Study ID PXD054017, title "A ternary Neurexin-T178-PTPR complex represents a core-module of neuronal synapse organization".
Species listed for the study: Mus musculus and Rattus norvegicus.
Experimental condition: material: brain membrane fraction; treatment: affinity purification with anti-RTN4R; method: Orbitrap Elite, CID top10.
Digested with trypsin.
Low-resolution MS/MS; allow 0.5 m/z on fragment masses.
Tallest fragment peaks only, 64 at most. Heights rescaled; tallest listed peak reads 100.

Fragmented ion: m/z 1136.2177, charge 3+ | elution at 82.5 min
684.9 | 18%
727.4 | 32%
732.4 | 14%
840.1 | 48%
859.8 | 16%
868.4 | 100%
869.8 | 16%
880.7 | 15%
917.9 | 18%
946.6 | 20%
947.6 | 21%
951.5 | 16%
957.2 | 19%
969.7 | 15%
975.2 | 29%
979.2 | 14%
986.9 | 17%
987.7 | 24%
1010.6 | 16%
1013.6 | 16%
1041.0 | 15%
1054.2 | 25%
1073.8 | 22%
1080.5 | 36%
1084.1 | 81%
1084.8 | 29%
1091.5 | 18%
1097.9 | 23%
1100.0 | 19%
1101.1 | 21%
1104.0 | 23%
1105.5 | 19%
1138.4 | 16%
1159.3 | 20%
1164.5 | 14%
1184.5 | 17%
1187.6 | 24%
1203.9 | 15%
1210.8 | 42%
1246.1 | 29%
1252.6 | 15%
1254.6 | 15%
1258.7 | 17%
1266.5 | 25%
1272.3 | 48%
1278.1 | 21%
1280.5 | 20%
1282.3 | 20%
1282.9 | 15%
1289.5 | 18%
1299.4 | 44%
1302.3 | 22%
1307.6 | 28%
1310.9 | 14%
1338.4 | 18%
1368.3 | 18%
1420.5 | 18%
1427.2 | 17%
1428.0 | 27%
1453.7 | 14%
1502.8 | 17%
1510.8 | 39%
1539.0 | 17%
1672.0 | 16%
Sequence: FAEQVEVAIEALSANVPQPFE(+57.02)ENEFIDASR
How sure: very weak
Annotated peaks: 868.4: y14++, 917.9: y15++, 951.5: y8+, 975.2: y16++, 987.7: b9+, 1010.6: y17++, 1054.2: y18++, 1080.5: y9+, 1187.6: b11+, 1210.8: y21++, 1266.5: y10+, 1510.8: y12+, 1672.0: b16+